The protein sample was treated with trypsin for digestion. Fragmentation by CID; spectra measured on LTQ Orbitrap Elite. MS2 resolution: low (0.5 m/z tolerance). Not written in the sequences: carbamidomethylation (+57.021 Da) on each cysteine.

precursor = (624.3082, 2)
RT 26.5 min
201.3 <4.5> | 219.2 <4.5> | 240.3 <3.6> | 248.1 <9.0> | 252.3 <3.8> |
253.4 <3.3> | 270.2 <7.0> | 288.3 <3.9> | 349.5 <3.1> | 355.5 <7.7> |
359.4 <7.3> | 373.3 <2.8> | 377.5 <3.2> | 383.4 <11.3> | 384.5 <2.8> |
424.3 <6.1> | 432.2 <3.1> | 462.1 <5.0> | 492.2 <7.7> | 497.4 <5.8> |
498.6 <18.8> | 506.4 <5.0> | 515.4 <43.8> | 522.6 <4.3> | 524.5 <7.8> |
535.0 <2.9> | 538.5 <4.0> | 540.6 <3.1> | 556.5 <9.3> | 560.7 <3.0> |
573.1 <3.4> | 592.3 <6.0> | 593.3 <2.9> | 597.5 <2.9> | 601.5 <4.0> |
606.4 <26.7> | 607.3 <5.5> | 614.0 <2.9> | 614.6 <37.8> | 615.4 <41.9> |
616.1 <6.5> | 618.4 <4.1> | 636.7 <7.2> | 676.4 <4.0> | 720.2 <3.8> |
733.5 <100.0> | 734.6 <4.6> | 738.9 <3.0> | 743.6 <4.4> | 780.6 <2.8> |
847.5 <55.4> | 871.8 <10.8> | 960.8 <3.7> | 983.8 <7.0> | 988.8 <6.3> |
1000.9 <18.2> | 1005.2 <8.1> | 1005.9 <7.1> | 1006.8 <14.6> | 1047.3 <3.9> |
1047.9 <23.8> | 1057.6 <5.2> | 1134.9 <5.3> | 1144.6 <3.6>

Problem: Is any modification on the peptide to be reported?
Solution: Negative.

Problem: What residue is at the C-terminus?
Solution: T, that is, threonine.

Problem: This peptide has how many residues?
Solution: Number of residues: 12.

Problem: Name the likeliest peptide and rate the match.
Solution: LSSLNPGSDEKT
Certainty: 0.99

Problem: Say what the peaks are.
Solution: {"733.5": "y7+", "847.5": "y8+", "515.4": "b5+", "615.4": "parent-H2O++", "498.6": "b5-NH3+", "383.4": "b4-H2O+", "871.8": "b9+", "248.1": "y2+", "492.2": "y4+", "359.4": "y3-H2O+", "270.2": "b3-H2O+", "497.4": "b5-H2O+", "734.6": "y7+ M+1", "201.3": "b2+", "618.4": "y6-H2O+", "288.3": "b3+", "384.5": "b4-H2O+ M+1", "373.3": "a4+"}

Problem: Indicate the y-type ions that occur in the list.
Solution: y2, y4, y7 and y8.